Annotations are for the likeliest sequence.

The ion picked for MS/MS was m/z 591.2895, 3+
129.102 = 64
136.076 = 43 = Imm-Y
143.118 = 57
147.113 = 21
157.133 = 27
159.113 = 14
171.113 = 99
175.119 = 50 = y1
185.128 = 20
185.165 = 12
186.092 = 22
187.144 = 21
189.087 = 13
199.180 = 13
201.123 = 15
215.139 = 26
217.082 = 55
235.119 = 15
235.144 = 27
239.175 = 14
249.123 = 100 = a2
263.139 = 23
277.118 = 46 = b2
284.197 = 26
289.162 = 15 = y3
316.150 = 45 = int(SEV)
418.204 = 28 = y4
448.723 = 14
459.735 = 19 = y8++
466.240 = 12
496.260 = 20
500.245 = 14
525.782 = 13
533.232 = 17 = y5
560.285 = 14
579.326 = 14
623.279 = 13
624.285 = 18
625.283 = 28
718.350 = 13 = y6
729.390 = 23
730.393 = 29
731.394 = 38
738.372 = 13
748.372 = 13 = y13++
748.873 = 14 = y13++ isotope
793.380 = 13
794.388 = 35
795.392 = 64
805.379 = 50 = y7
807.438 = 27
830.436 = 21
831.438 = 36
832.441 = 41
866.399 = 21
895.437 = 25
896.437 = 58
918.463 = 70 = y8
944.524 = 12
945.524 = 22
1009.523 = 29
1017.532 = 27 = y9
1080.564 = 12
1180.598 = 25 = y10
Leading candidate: FESEVYVLSK[Carbamidomethyl]DEGGR, highly likely
Error: +2.4 ppm
Bonds covered: 10 of 14
Protein match: Elongation factor Tu (tuf, B6ENS0)
Organism: Aliivibrio salmonicida
Neutral mass: 1770.847 Da

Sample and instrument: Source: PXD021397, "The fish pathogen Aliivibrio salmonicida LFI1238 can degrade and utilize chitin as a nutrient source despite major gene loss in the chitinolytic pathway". The sample was prepared from Aliivibrio salmonicida LFI1238. The study tests whether the fish pathogen Aliivibrio salmonicida LFI1238 can degrade and use chitin despite gene decay in its chitinolytic pathway. Proteomics was done on cultures grown on beta-chitin as the sole carbon source, split into supernatant, cell pellet and substrate-bound fractions, to detect the chitinase and lytic polysaccharide monooxygenases. Conditions of this sample: strain: LFI1238; medium: minimal medium with 1% beta-chitin as sole carbon source; time: mid-exponential phase. Protease for the digest: trypsin. MS/MS on Q Exactive, fragmentation by HCD.